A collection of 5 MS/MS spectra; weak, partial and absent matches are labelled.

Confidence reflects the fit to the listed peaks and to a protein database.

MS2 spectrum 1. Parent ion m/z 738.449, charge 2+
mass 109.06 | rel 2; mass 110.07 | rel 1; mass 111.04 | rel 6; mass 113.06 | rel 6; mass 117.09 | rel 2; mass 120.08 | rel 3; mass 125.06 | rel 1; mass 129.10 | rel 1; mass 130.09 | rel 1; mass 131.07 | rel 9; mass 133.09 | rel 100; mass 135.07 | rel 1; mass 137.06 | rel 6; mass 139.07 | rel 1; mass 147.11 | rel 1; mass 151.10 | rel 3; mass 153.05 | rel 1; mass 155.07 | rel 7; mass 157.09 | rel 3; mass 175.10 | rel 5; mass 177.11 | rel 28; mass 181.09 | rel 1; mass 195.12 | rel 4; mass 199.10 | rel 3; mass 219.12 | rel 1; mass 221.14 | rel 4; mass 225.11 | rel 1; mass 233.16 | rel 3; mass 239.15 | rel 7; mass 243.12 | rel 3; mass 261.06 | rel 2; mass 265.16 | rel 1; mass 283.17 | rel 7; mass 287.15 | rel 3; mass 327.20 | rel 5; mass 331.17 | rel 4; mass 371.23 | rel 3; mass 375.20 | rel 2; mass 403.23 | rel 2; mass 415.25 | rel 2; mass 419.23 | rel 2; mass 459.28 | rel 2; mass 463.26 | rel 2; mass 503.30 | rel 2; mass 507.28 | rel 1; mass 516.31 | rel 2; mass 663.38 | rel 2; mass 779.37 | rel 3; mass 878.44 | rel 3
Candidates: none found

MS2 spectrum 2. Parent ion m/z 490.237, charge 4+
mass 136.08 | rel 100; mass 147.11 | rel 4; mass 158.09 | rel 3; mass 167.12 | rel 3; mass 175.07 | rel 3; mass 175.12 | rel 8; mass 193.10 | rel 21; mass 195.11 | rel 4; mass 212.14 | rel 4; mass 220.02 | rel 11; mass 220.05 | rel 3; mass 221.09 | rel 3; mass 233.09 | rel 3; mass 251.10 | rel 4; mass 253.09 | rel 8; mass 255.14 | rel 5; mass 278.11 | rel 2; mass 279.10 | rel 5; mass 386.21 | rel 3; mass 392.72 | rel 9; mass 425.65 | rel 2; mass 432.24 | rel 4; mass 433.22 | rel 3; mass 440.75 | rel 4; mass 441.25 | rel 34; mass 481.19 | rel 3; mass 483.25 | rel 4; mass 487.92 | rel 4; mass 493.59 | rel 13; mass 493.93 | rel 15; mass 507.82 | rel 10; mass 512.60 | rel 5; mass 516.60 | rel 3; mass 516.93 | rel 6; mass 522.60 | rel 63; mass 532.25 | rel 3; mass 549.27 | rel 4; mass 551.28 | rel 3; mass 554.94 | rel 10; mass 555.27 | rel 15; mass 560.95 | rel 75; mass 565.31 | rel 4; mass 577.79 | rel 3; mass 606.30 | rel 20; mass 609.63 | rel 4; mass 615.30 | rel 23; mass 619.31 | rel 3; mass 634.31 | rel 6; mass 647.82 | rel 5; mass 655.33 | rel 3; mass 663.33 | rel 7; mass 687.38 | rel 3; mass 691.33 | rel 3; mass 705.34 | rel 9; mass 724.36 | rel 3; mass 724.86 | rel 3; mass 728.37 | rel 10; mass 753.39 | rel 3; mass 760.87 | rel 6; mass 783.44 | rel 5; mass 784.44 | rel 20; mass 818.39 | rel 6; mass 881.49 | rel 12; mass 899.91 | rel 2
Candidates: no peptide assigned

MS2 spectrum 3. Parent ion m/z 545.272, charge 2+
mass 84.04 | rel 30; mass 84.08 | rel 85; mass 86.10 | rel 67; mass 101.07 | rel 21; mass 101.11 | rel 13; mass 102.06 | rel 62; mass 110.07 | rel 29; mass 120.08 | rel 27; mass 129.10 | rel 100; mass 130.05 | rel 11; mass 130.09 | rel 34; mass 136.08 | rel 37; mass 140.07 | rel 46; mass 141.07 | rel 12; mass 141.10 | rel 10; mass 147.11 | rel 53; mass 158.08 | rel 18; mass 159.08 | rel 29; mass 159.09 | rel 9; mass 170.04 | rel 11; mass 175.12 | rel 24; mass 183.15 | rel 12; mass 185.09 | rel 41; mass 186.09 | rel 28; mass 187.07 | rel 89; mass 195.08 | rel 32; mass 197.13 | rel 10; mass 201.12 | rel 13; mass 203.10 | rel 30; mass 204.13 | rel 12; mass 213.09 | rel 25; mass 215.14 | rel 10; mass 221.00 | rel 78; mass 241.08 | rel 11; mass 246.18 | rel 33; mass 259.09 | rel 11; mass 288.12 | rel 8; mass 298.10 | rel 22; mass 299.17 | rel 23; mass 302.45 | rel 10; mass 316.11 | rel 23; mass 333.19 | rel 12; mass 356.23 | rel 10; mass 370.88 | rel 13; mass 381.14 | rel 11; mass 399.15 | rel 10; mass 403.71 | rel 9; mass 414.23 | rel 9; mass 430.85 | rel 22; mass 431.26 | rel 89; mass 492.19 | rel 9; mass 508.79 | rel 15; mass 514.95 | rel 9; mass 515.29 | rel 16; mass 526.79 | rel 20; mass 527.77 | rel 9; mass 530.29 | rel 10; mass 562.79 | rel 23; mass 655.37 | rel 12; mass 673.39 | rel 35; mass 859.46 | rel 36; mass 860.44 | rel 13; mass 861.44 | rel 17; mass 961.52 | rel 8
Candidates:
- ETGEELGQVK - 90%
Chemical formula: C45H76N12O19
Theoretical neutral mass: 1088.5350 Da
Explained peaks:
mz,ion
84.04,immonium E-18
84.08,immonium K-17
86.10,immonium L/I
101.07,immonium Q
101.11,immonium K
102.06,a1
129.10,y1-18
130.09,y1-17
147.11,y1
203.10,a2
213.09,b2-18
246.18,y2
288.12,b3
298.10,int(GEE-18)
299.17,int(LGQ)
316.11,int(GEE)
356.23,y3-18
399.15,b4-18
414.23,y4-17
431.26,y4
655.37,y6-18
673.39,y6
859.46,y8

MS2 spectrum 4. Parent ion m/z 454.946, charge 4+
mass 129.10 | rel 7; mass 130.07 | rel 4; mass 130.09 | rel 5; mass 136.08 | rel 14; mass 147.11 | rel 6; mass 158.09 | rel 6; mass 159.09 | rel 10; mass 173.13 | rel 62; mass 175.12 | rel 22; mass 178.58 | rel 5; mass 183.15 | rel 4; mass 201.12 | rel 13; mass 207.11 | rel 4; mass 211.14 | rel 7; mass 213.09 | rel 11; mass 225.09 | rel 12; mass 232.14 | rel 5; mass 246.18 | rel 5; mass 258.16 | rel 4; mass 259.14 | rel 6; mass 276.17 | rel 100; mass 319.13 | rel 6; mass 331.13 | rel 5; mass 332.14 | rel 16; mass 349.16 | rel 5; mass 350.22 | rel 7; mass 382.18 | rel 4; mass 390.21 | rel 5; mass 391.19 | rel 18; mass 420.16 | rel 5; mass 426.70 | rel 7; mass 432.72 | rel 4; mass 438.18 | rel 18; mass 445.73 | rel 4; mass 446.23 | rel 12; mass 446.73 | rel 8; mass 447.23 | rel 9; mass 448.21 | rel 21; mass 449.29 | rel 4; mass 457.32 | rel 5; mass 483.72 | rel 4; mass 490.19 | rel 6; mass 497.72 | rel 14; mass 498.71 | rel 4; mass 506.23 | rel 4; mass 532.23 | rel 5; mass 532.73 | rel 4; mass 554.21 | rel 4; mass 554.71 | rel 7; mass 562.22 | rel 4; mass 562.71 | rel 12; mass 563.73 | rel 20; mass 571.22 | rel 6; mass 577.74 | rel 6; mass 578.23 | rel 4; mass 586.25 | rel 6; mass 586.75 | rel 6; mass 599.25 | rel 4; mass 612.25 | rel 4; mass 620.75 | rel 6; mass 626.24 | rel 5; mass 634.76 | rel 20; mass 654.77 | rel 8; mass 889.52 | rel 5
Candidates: no peptide assigned

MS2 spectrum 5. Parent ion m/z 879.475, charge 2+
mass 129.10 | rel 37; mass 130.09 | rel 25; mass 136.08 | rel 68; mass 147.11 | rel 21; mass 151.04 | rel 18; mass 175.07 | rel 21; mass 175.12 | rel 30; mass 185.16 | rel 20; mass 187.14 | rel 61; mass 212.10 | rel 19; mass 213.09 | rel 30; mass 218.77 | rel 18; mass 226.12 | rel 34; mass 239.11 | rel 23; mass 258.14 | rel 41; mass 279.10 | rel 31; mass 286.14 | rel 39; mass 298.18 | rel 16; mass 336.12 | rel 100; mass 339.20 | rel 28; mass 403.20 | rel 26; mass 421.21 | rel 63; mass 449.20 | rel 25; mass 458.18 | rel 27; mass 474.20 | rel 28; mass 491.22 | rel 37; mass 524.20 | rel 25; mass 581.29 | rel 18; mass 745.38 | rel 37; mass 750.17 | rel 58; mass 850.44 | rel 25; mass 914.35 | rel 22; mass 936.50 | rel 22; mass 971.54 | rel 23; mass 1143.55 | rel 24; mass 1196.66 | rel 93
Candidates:
- YDGLIPQIINIQENK - 95%
Chemical formula: C79H128N20O25
Theoretical neutral mass: 1756.9359 Da
Explained peaks:
mz,ion
129.10,y1-18
130.09,y1-17
136.08,immonium Y
147.11,y1
279.10,b2
286.14,int(DGL)
336.12,b3
339.20,int(IPQ)
421.21,a4
449.20,b4
745.38,y6
971.54,y8
1196.66,y10

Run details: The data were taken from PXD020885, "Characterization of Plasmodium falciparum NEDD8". The sample was sourced from Saccharomyces cerevisiae. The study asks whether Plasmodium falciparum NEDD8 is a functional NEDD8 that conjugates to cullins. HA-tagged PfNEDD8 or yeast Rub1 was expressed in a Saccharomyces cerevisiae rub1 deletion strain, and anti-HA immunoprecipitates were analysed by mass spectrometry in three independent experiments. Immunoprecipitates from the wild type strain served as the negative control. Conditions of this sample: strain: BY4741; material: anti-HA immunoprecipitate of cell lysate; genotype: rub1 deletion expressing HA-tagged yeast Rub1; treatment: anti-HA immunoprecipitation; medium: YPD; extract: in-gel tryptic digest. Digestion: trypsin. Run on Q Exactive HF, fragmented with HCD.